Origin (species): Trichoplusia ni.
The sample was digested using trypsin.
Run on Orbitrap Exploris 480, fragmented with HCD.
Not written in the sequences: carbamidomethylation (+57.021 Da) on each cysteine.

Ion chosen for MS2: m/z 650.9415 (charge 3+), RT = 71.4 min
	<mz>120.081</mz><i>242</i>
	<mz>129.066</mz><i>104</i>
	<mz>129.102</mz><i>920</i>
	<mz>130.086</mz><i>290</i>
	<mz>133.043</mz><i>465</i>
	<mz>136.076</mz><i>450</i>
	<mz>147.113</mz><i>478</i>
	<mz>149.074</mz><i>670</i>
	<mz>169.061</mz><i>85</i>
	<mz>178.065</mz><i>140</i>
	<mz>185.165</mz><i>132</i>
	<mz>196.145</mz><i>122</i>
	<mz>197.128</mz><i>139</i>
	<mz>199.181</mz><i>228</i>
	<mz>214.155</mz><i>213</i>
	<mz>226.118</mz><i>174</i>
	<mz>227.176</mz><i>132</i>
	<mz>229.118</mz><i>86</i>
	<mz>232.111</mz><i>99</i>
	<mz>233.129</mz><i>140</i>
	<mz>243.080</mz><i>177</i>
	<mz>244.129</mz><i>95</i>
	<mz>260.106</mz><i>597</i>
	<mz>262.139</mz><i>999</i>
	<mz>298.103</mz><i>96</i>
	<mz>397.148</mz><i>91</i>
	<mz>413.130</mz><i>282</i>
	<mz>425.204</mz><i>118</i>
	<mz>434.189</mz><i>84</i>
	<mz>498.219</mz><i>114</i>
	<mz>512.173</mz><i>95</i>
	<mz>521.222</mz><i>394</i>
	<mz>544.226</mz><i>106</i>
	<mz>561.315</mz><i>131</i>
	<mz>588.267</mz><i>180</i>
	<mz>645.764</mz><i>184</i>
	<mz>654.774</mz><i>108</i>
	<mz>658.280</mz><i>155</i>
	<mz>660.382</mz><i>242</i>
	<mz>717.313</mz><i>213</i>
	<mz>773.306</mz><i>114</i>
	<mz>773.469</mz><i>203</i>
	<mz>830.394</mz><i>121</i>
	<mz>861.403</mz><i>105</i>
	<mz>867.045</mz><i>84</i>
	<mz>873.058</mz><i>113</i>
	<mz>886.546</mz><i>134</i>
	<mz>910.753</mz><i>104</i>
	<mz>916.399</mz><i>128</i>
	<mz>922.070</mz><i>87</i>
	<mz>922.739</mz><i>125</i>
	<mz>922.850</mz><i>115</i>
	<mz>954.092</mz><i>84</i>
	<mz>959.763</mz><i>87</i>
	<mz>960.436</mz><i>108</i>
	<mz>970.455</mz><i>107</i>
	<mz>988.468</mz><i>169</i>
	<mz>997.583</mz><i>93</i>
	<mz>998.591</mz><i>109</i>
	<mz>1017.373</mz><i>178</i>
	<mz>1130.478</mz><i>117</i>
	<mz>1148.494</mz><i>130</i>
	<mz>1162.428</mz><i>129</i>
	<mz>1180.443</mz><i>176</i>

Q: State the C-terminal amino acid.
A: Lysine, i.e. K.

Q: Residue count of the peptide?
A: 16 residues long.

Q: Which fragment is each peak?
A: 147.113 (y1 +K), 262.139 (y2 +D), 425.204 (y3 +Y), 588.267 (y4 +Y), 717.313 (y5 +E), 830.394 (y6 +L), 988.468 (y8 +GT), 1148.494 (y9 +C), 544.226 (b5), 129.102 (y1-H2O), 130.086 (y1-NH3), 244.129 (y2-H2O), 970.455 (y8-H2O), 1130.478 (y9-H2O), 645.764 (y10-H2O++), 169.061 (b2-H2O), 298.103 (b3-H2O), 413.130 (b4-H2O), 133.043 (C(cam) immonium), 136.076 (Y immonium)

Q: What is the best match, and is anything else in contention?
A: EGEDIVCCGTLEYYDK
Assignment confidence: 0.99

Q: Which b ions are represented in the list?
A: b5.

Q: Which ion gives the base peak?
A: The ion at m/z 262.139 is y2, corresponding to the last 2 residues (DK), charge 1+.